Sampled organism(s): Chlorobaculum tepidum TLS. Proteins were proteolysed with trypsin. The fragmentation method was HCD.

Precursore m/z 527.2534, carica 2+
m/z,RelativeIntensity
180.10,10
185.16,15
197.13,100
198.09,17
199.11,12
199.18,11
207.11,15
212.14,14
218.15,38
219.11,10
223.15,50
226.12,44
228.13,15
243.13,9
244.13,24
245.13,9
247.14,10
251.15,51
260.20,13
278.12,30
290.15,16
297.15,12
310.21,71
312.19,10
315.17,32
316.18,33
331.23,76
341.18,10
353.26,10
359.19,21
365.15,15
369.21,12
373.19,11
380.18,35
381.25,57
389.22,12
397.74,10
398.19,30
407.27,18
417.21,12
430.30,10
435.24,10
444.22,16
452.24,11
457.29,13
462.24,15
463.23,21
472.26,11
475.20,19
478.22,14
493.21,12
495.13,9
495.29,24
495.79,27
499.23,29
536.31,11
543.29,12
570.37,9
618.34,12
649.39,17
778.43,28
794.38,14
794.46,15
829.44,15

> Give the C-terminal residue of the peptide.
Glutamine, written Q.

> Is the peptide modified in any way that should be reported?
No, none to report.

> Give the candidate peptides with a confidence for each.
* ATAAFVQSMQ 0.99

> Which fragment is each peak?
226.12: b3-H2O
244.13: b3
278.12: y2
297.15: b4-H2O
315.17: b4
365.15: y3
444.22: b5-H2O
462.24: b5
475.20: y4-H2O
493.21: y4
543.29: b6-H2O